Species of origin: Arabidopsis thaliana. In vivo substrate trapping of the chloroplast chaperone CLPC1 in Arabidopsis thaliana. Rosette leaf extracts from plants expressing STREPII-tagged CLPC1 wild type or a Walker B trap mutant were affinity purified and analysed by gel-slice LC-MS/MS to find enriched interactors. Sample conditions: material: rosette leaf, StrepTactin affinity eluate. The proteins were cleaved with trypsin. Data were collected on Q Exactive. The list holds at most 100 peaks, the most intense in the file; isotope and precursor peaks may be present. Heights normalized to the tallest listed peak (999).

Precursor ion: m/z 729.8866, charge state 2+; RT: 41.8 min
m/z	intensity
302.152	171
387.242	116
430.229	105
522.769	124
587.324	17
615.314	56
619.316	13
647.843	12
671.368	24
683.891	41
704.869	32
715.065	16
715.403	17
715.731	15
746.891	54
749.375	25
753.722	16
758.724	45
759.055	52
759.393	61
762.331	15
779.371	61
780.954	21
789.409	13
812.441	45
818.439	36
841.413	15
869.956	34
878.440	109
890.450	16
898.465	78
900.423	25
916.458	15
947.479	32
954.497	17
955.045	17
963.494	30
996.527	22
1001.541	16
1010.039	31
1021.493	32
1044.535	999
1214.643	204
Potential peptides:
- LMGLPEFQLPEGK 0.99
Theoretical neutral mass: 1457.7588 Da
Error: -0.1 ppm
Matched intensity: 61%
Observed mass: 1457.759 Da
Peaks accounted for:
b3	302.15
y4	430.23
y9++	522.77
internal PEFQL	615.31
y6	671.37
y7	818.44
b8	916.46
y8	947.48
y9	1044.54
y11	1214.64